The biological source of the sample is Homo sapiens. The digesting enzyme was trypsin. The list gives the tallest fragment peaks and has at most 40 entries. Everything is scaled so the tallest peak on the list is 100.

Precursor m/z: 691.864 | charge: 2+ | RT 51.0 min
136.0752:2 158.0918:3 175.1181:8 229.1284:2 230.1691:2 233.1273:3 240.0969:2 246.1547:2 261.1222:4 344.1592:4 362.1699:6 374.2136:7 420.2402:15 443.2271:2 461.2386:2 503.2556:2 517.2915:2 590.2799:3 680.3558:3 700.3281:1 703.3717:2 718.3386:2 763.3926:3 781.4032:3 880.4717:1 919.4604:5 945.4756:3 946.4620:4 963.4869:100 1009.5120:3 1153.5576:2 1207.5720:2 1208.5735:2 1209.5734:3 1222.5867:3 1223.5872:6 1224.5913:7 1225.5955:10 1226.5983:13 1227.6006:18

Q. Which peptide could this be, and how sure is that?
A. [+304.2071]-DPYTVEQAR [99%]

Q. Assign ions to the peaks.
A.
y1 175.12
y2 246.15
y3 374.21
y4 503.26
y6 703.37
y8 963.49
b1 420.24
b2 517.29
b3 680.36
b4 781.40
b5 880.47
b6 1009.51
y1-NH3 158.09
y2-NH3 229.13
y8-H2O 945.48
y8-NH3 946.46
b4-H2O 763.39
int(PY-CO) 233.13
int(PY) 261.12
int(PYT-H2O) 344.16
int(PYT) 362.17
int(PYTV) 461.24
int(PYTVE) 590.28
int(PYTVEQ) 718.34
immonium Y 136.08

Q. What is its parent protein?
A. Peroxidasin homolog (PXDN, Q92626), residues 666 to 674.

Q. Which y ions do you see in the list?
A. y1, y2, y3, y4, y6 and y8.

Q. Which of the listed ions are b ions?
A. b1, b2, b3, b4, b5 and b6.

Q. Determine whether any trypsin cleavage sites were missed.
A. The peptide contains none.